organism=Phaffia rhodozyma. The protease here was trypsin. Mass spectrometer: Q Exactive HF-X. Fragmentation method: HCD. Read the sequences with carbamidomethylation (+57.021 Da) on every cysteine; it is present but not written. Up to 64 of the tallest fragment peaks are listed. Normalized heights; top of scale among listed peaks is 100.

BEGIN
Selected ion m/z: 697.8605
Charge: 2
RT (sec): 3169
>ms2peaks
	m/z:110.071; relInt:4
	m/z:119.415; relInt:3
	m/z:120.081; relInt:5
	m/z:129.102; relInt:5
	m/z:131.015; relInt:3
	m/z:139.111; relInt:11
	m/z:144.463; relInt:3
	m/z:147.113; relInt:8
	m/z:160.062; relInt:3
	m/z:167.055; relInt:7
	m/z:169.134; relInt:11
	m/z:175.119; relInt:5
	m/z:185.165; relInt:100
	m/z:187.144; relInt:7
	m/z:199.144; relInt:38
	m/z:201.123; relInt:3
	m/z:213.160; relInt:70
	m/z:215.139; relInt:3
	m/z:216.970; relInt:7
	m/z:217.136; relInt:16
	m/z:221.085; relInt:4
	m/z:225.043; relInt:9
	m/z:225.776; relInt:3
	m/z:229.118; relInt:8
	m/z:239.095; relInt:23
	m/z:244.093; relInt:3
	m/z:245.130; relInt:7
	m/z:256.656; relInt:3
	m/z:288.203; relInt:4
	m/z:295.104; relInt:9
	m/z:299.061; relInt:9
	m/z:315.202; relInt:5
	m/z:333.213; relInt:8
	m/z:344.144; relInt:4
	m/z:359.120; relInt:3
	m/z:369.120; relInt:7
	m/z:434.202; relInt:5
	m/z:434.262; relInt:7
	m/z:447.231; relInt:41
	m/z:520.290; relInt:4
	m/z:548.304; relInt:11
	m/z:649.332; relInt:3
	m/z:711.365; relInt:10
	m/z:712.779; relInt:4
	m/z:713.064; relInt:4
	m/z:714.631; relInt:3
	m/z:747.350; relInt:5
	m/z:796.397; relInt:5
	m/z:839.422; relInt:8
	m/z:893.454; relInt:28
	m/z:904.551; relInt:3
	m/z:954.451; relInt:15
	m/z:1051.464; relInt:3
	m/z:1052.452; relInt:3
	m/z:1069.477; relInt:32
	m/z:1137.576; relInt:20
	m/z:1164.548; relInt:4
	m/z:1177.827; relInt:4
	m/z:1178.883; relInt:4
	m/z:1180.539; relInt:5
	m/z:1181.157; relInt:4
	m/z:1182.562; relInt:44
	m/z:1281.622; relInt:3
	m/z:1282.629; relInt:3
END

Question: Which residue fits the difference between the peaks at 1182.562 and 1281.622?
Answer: The residue mass of valine (V) is 99.068, which matches the gap of 99.060.

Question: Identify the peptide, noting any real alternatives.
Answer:
* IVIDDQYNTSVK (prob. 99%)

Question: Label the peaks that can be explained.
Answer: y1 +K = 147.113; y3 +SV = 333.213; y4 +T = 434.262; y5 +N = 548.304; y6 +Y = 711.365; y7 +Q = 839.422; y8 +D = 954.451; y9 +D = 1069.477; y10 +I = 1182.562; y11 +V = 1281.622; b2 +IV = 213.160; y1-H2O = 129.102; y3-H2O = 315.202; y9-H2O = 1051.464; y9-NH3 = 1052.452; y10-H2O = 1164.548; a2 = 185.165; internal-ID-CO = 201.123; internal-ID = 229.118; internal-DQ = 244.093; internal-IDD = 344.144; internal-DDQ = 359.120; y11 isotope = 1282.629